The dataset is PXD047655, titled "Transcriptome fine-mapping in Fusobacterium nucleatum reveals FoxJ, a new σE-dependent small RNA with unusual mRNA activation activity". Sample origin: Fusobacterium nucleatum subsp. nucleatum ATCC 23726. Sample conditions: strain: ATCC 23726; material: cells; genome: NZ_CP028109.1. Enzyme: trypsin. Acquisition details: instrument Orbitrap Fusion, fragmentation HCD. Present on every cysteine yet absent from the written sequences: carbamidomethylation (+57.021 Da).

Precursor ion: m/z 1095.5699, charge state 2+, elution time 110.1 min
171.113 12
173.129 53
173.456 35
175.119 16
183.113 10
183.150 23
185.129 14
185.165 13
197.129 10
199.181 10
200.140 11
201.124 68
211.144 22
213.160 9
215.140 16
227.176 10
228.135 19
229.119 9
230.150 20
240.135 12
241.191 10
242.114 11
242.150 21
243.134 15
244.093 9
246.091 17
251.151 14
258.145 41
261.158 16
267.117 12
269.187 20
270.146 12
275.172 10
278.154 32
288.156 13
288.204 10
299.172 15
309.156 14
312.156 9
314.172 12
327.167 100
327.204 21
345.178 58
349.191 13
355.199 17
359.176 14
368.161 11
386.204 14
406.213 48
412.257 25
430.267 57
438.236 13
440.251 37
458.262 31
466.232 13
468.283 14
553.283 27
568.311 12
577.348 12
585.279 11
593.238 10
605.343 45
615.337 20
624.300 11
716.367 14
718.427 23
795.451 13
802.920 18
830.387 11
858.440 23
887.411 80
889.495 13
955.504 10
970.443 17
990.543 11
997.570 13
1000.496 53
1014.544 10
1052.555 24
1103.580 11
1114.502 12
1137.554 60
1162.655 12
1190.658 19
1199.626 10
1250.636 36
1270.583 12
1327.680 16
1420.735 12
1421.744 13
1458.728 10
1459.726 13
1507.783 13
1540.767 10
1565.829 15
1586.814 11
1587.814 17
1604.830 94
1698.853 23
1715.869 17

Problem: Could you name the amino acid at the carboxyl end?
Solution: K, lysine.

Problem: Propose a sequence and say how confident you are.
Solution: SLSGIQPSGILHIGNYFGAMK
Match confidence: secure

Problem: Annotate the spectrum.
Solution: 278.154 y2, 349.191 y3, 406.213 y4, 553.283 y5, 830.387 y7, 887.411 y8, 1000.496 y9, 1137.554 y10, 1250.636 y11, 1420.735 y13, 1507.783 y14, 1604.830 y15, 802.920 y15^2, 201.124 b2, 288.156 b3, 345.178 b4, 458.262 b5, 1190.658 b12, 1586.814 y15-18, 1587.814 y15-17, 1715.869 y16-17, 858.440 y16-17^2, 183.113 b2-18, 270.146 b3-18, 327.167 b4-18, 440.251 b5-18, 568.311 b6-18, 173.129 a2, 430.267 a5, 1162.655 a12, 171.113 internal GI, 199.181 internal IL-28, 227.176 internal IL, 240.135 internal LSG-18, 242.114 internal PSG, 242.150 internal IQ, 251.151 internal LH, 258.145 internal LSG, 299.172 internal GIQ, 355.199 internal PSGI, 368.161 internal YFG, 386.204 internal SGIQ, 468.283 internal PSGIL, 605.343 internal PSGILH, 1421.744 y13+i

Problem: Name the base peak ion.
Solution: The peak at m/z 327.167 is the ion b4-18, which here means the first 4 residues (SLSG), charge 1+ after loss of water.